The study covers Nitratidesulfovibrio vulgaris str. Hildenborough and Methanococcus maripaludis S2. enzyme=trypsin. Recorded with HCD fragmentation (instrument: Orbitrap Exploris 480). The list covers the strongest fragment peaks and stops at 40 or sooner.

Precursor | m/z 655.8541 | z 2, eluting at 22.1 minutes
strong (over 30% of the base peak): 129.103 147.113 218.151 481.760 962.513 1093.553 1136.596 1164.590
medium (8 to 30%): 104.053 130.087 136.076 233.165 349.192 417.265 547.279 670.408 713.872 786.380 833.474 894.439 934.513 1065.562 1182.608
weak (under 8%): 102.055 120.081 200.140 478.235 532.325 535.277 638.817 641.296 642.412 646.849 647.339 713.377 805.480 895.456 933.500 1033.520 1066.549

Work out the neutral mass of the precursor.
Subtract 1.00728 from the m/z and multiply the result by 2: 1309.694 Da.

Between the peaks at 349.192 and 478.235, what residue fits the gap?
A difference of 129.043 is observed; it matches glutamate (E), residue mass 129.043.

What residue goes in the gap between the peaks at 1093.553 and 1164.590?
The residue mass of alanine (A) is 71.037, which matches the gap of 71.037.

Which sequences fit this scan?
* LFRPGVYEMAK (confidence 0.99)

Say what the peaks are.
102.055 -> imm(E); 104.053 -> imm(M); 120.081 -> imm(F); 129.103 -> y1-H2O; 130.087 -> y1-NH3; 136.076 -> imm(Y); 147.113 -> y1; 200.140 -> y2-H2O; 218.151 -> y2; 233.165 -> a2; 349.192 -> y3; 417.265 -> b3; 478.235 -> y4; 481.760 -> b8++; 547.279 -> b9++; 641.296 -> y5; 642.412 -> a6; 646.849 -> parent-H2O++; 647.339 -> parent-NH3++; 670.408 -> b6; 805.480 -> a7; 833.474 -> b7; 894.439 -> y8; 934.513 -> a8; 962.513 -> b8; 1033.520 -> y9-NH3; 1065.562 -> a9; 1093.553 -> b9; 1136.596 -> a10; 1164.590 -> b10

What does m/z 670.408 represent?
Peak m/z 670.408 -> b6: the first 6 residues (LFRPGV), charge 1+.

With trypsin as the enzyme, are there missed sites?
Missed cleavages: none.